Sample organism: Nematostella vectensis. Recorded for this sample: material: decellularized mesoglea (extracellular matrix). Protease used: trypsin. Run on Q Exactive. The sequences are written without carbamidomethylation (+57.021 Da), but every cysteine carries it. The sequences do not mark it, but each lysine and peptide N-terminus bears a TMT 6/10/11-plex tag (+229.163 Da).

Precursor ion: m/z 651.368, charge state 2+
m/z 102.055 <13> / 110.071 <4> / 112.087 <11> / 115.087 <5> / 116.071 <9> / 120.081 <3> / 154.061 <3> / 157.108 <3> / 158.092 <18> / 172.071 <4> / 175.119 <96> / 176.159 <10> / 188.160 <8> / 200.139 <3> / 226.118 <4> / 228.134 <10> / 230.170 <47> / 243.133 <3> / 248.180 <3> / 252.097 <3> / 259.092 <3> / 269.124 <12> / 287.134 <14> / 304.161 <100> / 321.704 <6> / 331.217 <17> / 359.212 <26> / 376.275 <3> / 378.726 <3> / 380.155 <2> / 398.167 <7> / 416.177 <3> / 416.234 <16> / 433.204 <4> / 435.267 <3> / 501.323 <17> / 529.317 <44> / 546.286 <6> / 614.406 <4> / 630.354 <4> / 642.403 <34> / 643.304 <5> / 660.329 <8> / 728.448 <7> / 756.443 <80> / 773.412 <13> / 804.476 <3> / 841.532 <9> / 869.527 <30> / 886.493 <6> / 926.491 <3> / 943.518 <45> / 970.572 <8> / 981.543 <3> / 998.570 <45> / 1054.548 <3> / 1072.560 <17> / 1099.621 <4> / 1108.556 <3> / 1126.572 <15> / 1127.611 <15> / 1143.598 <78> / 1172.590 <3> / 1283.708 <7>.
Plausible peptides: {"EGLLNLEER": 0.99}
Modifications: only the fixed ones | Elemental formula: C53[13C]4H97N14[15N]O19 | Protein match: AAA+ ATPase domain-containing protein (NEMVEDRAFT_v1g159788, A7RKK0) | Protein's organism: Nematostella vectensis
Peak identities:
| m/z | ion |
|---|---|
| 102.055 | imm. E |
| 112.087 | imm. R-NH3 |
| 157.108 | y1-H2O |
| 158.092 | y1-NH3 |
| 175.119 | y1 |
| 200.139 | int LN-CO |
| 228.134 | int LN |
| 230.170 | whole tag |
| 243.133 | int LE |
| 259.092 | int EE |
| 287.134 | y2-NH3 |
| 304.161 | y2 |
| 331.217 | a1 |
| 359.212 | b1 |
| 416.177 | y3-NH3 |
| 416.234 | b2 |
| 433.204 | y3 |
| 501.323 | a3 |
| 529.317 | b3 |
| 546.286 | y4 |
| 614.406 | a4 |
| 642.403 | b4 |
| 643.304 | y5-NH3 |
| 660.329 | y5 |
| 728.448 | a5 |
| 756.443 | b5 |
| 773.412 | y6 |
| 841.532 | a6 |
| 869.527 | b6 |
| 886.493 | y7 |
| 926.491 | y8-NH3 |
| 943.518 | y8 |
| 970.572 | a7 |
| 981.543 | b7-NH3 |
| 998.570 | b7 |
| 1099.621 | a8 |
| 1127.611 | b8 |